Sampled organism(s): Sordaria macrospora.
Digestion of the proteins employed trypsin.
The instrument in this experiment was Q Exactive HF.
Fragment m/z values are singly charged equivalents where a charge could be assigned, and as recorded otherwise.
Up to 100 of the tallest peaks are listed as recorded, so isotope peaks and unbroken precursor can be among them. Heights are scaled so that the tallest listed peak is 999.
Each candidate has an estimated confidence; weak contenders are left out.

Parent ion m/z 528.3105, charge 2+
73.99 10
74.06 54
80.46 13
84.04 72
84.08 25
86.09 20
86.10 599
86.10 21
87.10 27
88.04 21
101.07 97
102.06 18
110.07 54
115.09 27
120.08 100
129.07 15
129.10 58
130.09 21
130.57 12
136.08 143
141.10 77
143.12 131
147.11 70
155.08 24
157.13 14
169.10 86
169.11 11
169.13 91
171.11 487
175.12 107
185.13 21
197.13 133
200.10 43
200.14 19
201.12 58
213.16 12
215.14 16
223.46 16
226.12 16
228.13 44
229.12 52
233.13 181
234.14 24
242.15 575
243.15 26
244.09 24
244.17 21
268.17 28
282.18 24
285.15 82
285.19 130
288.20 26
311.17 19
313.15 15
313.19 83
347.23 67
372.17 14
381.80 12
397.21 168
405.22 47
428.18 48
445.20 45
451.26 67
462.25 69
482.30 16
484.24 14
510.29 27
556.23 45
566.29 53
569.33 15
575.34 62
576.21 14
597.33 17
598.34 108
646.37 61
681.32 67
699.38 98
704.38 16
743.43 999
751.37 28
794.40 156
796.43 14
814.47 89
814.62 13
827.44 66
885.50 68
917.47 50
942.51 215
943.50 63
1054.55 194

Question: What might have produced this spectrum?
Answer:
1) LGAAPALDLSK [0.99]

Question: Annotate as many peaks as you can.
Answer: 84.08: imm. K-17 | 86.10: imm. L/I | 87.10: imm. L/I isotope | 88.04: imm. D | 101.07: int. GA-28 | 129.07: int. GA | 129.10: y1-18 | 130.09: y1-17 | 141.10: int. AP-28 | 143.12: a2 | 147.11: y1 | 157.13: int. AL-28 | 169.10: int. AP | 171.11: b2 | 185.13: int. AL | 200.10: int. GAA | 201.12: int. LS | 229.12: int. LD | 234.14: y2 | 242.15: b3 | 243.15: b3 isotope | 282.18: int. PAL | 285.19: a4 | 311.17: int. AAPA | 313.19: b4 | 347.23: y3 | 397.21: int. PALD | 462.25: y4 | 510.29: int. PALDL | 575.34: y5 | 646.37: y6 | 743.43: y7 | 814.47: y8 | 885.50: y9 | 942.51: y10

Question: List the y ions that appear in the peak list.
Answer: y1, y2, y3, y4, y5, y6, y7, y8, y9 and y10.

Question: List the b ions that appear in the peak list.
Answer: b2, b3 and b4.

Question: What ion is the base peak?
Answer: Ion y7 is the peak at m/z 743.43: the last 7 residues (PALDLSK), charge 1+.

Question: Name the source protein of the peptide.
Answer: Curved DNA-binding protein (SMACR_01860, A0A8S8ZYR5), residues 354 to 364.